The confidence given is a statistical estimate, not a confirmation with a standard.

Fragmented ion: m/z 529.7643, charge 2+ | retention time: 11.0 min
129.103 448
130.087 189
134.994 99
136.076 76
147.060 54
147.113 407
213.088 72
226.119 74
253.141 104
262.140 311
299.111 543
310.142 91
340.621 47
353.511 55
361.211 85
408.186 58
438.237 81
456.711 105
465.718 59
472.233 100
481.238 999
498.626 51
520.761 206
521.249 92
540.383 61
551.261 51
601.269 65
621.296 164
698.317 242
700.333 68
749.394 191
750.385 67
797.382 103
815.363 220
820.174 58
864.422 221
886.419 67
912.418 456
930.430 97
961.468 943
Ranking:
1. PPDKMEVDK - very high
PTMs: none
Elemental formula: C45H75N11O16S
Calculated monoisotopic mass: 1057.5114 Da
Precursor error: +2.5 ppm
Share of listed intensity explained: 76%
From protein: Receptor tyrosine-protein kinase erbB-3 (ERBB3, P21860)
Neutral mass: 1057.514 Da
Order not shown by the fragments: M5-E6
Peaks accounted for: y1 at 147.113, y2 at 262.140, y3 at 361.211, y5 at 621.296, y6 at 749.394, y7 at 864.422, y8 at 961.468, y8²⁺ at 481.238, b3 at 310.142, b4 at 438.237, b6 at 698.317, b7 at 797.382, b8 at 912.418, b8²⁺ at 456.711, y1-H2O at 129.103, y1-NH3 at 130.087, y4-H2O at 472.233, b5-H2O at 551.261, precursor-H2O²⁺ at 520.761, precursor-NH3²⁺ at 521.249, int PD at 213.088, int PDKME at 601.269, int PDKMEV at 700.333

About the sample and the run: The sample was obtained from Homo sapiens. Fragmentation: HCD.